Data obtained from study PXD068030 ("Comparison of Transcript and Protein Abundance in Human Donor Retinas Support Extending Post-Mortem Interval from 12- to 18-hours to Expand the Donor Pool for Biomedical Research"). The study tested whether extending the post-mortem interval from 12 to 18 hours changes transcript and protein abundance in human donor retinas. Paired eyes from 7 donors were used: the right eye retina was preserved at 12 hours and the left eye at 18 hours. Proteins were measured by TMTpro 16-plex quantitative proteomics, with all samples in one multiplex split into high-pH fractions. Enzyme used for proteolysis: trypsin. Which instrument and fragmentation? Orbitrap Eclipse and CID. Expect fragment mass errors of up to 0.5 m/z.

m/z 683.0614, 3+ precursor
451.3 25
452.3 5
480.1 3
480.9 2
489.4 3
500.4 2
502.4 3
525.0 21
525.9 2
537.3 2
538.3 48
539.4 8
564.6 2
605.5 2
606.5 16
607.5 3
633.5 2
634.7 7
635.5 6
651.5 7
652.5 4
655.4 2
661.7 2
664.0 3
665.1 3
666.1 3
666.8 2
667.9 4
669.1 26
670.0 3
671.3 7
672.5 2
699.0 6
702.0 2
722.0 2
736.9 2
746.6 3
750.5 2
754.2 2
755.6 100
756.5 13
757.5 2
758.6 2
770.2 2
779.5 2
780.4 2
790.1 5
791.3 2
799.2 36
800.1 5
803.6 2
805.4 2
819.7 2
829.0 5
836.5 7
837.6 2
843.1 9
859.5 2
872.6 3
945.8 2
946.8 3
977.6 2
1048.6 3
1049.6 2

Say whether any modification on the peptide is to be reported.
Yes (a TMTpro tag on the N-terminus and a TMTpro tag on K14).

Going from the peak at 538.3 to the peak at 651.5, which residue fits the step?
With a residue mass of 113.1, leucine or isoleucine (L/I) matches the gap of 113.2.

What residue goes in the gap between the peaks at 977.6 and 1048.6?
The match is alanine (A): gap 71.0, residue mass 71.0.

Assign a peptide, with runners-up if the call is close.
[+304.2071]-QTASLTAAYGQLSK[+304.2071]
Probability correct: 99%
Alternative assignments: -

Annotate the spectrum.
ion	m/z
b12^2	755.6
y2	538.3
b13^2	799.2
y1	451.3
b8^2	525.0
b9^2	606.5
y2 M+1	539.4
y5	836.5
y3	651.5
y1 M+1	452.3
y3 M+1	652.5
b8	1048.6
y11^2	722.0
y5 M+1	837.6
b5	805.4
b3	605.5
b7	977.6
y4	779.5
b8 M+1	1049.6

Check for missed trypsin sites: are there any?
No, none.

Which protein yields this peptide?
Isoform 3 of Microtubule-associated protein 4 (MAP4, P27816-3), residues 7 to 20.